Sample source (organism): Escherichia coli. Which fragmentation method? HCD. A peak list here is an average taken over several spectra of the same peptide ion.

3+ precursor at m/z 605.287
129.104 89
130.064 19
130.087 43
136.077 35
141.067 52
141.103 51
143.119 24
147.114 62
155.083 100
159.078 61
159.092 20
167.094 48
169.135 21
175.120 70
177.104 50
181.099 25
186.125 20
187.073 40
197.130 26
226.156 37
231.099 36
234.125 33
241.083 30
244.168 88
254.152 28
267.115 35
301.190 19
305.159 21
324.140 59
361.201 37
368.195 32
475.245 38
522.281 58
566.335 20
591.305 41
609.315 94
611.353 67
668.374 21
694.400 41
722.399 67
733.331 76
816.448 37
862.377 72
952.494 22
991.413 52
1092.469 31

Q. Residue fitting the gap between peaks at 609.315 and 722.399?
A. Peak-to-peak difference 113.084; matches leucine or isoleucine (L/I), residue mass 113.084.

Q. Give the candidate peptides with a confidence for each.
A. RHIDSLTEEEENWR - secure, 99%

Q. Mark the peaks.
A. immonium W 159.092 | y1 175.120 | b5²⁺ 305.159 | y2 361.201 | y3 475.245 | b4 522.281 | b5-H2O 591.305 | b5 609.315 | a6 694.400 | b6 722.399 | y5 733.331 | y6 862.377 | b8 952.494 | y7 991.413 | y8 1092.469

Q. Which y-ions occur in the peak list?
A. y1, y2, y3, y5, y6, y7 and y8.